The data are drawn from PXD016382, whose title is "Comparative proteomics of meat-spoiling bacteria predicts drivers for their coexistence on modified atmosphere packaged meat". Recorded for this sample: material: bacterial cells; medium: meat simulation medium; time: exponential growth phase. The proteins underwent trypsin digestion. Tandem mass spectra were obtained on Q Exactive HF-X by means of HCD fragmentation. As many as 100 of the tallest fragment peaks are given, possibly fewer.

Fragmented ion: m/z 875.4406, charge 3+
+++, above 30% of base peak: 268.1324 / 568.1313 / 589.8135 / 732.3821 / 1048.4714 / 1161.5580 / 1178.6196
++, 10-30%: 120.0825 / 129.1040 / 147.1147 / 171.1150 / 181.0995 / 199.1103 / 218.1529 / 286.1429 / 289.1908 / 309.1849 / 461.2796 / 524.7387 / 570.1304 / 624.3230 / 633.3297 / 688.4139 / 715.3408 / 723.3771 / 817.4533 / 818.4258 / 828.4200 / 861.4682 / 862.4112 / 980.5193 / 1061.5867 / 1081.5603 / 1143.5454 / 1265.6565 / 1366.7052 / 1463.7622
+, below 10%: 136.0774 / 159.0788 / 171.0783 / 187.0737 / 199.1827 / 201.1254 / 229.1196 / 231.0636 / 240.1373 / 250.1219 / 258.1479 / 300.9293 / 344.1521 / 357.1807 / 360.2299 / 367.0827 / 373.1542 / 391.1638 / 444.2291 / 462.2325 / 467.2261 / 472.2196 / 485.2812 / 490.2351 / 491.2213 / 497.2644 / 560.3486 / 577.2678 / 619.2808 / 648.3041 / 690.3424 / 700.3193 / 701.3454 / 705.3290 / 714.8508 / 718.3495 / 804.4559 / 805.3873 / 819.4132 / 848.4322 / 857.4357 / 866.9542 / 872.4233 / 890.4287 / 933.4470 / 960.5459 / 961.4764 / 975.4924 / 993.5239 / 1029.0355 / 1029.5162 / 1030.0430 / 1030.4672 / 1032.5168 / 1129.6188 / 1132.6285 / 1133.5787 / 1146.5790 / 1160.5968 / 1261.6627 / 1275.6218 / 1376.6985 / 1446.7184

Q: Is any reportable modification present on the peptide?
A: No, there is none to report.

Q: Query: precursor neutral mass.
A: Computed: 2623.300 Da. Method: (m/z − 1.00728) × 3.

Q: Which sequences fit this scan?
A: {"DAFKDAGIDDLPTSPTYEQVTAAAK": "99%"}

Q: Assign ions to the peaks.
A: 120.0825 (imm. F), 129.1040 (y1-H2O), 136.0774 (imm. Y), 147.1147 (y1), 159.0788 (a2), 171.1150 (int GI), 181.0995 (int PT-H2O), 187.0737 (b2), 199.1103 (int PT), 201.1254 (y2-NH3), 218.1529 (y2), 229.1196 (int ID), 231.0636 (int DD), 286.1429 (int GID), 289.1908 (y3), 344.1521 (int IDD), 357.1807 (int EQV), 360.2299 (y4), 444.2291 (b4-H2O), 461.2796 (y5), 467.2261 (b9^2+), 491.2213 (int PTYE), 524.7387 (b10^2+), 560.3486 (y6), 577.2678 (b5), 589.8135 (y11^2+), 619.2808 (int PTYEQ), 624.3230 (y12-H2O^2+), 633.3297 (y12^2+), 648.3041 (b6), 688.4139 (y7), 705.3290 (b7), 714.8508 (b14-H2O^2+), 715.3408 (b14-NH3^2+), 718.3495 (int PTYEQV), 723.3771 (y14-H2O^2+), 732.3821 (y14^2+), 817.4533 (y8), 933.4470 (b9), 980.5193 (y9), 1030.4672 (b10-H2O), 1048.4714 (b10), 1081.5603 (y10), 1143.5454 (b11-H2O), 1161.5580 (b11), 1178.6196 (y11), 1265.6565 (y12), 1366.7052 (y13), 1446.7184 (y14-NH3), 1463.7622 (y14)